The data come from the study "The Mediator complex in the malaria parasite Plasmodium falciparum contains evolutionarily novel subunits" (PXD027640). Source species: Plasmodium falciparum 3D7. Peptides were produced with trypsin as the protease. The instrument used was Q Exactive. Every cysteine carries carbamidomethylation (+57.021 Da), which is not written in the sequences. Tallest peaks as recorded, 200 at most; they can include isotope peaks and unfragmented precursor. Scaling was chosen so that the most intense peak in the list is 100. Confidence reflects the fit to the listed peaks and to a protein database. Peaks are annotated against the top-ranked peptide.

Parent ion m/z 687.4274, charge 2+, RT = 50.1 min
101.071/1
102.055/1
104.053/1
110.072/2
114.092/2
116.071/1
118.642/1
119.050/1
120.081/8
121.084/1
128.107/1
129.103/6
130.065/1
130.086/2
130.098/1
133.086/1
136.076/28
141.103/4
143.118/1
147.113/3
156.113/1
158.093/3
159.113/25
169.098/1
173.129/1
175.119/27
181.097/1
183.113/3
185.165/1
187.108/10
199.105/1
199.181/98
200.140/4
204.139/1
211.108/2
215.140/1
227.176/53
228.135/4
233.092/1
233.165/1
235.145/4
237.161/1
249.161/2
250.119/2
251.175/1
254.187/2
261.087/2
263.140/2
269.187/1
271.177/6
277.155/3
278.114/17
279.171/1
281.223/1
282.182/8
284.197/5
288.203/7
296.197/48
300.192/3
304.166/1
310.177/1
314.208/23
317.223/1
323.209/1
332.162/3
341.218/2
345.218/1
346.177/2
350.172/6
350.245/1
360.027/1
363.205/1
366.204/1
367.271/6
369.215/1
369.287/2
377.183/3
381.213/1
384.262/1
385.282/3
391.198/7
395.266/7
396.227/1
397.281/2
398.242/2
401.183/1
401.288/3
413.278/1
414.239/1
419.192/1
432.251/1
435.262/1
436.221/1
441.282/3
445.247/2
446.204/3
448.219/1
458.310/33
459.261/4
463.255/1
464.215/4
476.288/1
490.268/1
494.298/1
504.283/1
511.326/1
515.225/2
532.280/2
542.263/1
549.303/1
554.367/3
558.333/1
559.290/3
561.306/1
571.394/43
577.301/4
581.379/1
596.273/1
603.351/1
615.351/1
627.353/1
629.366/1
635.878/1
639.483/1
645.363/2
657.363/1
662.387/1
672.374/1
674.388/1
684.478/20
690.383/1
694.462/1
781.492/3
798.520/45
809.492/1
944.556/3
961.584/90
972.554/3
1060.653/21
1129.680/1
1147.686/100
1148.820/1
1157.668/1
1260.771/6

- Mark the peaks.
  175.119: y1
288.203: y2
401.288: y3
458.310: y4
571.394: y5
684.478: y6
798.520: y7
961.584: y8
1060.653: y9
1147.686: y10
1260.771: y11
227.176: b2
314.208: b3
413.278: b4
690.383: b6
158.093: y1-NH3
271.177: y2-NH3
384.262: y3-NH3
441.282: y4-NH3
554.367: y5-NH3
781.492: y7-NH3
944.556: y8-NH3
1129.680: y10-H2O
296.197: b3-H2O
395.266: b4-H2O
558.333: b5-H2O
672.374: b6-H2O
199.181: a2
385.282: a4
662.387: a6
159.113: internal-SV-CO
169.098: internal-SV-H2O
187.108: internal-SV
200.140: internal-NI-CO
228.135: internal-NI
235.145: internal-VY-CO
250.119: internal-YN-CO
263.140: internal-VY
278.114: internal-YN
282.182: internal-LSV-H2O
284.197: internal-ILG
300.192: internal-LSV
332.162: internal-SVY-H2O
341.218: internal-NIL
350.172: internal-SVY
377.183: internal-VYN
391.198: internal-YNI
397.281: internal-ILGL
398.242: internal-NILG
463.255: internal-LSVY
464.215: internal-SVYN
490.268: internal-VYNI
504.283: internal-YNIL
136.076: immonium Y

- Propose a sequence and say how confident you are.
  LLSVYNILGLIR (99%)

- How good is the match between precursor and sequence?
  m/z calculated: 687.4294. Resulting error: -2.9 ppm.

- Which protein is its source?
  Asparagine-rich protein (PF3D7_1470700, Q8IKD1), residues 441 to 452.

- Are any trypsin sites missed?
  Missed cleavages: none.

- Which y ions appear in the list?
  y1, y2, y3, y4, y5, y6, y7, y8, y9, y10 and y11.